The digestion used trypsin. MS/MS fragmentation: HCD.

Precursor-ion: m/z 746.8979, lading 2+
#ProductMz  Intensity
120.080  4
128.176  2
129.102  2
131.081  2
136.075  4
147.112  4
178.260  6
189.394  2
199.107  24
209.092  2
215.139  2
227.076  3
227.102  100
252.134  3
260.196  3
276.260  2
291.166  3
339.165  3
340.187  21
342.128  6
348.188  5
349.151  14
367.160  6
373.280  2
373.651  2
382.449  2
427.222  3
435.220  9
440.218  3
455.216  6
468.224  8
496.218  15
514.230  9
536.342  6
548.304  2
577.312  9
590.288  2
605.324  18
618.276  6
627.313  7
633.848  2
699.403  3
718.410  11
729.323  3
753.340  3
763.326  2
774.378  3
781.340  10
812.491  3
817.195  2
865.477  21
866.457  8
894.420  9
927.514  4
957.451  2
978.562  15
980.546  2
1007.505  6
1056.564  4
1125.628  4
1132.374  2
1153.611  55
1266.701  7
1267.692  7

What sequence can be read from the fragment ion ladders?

From precursor m/z 746.8979 and charge 2+, the neutral mass comes to 1491.781 Da.

Starting from water plus a proton (19.018), the y series reads from the C-terminus:
y1 147.112: +128.094 = K
y2 260.196: +113.084 = L/I
y3 373.280: +113.084 = L/I
y4 536.342: +163.062 = Y
y5 699.403: +163.061 = Y
y6 812.491: +113.088 = L/I
y7 927.514: +115.023 = D
y8 1056.564: +129.050 = E
y9 1153.611: +97.047 = P
y10 1266.701: +113.090 = L/I
Subtracting the last y ion from MH+: 226.09 = a gap that may be E + P (this step gives no order)

b ions: N-terminus first, starting mass one proton (1.007):
b2 227.102: +226.095 = a gap that may be E + P (this step gives no order)
b3 340.187: +113.085 = L/I
b? 957.451: +617.264 = a gap of unknown composition

These steps get as far as (226.095 Da)LPEDLYYLLK, leaving the gaps open. I and L are not distinguished.

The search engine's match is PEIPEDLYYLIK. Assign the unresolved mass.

- PE: calculated 226.095, observed 226.095
Calculated mass 1491.786 Da; observed 1491.781 Da.

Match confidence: almost certain
Assigned peaks: 129.102 y1-H2O, 136.075 imm(Y), 147.112 y1, 199.107 a2, 209.092 b2-H2O, 227.102 b2, 260.196 y2, 340.187 b3, 342.128 int(PED), 373.280 y3, 440.218 int(LYY), 455.216 int(IPED), 536.342 y4, 577.312 y9 2+, 618.276 int(PEDLY), 633.848 y10 2+, 699.403 y5, 781.340 int(PEDLYY), 812.491 y6, 927.514 y7, 957.451 b8, 1056.564 y8, 1153.611 y9, 1266.701 y10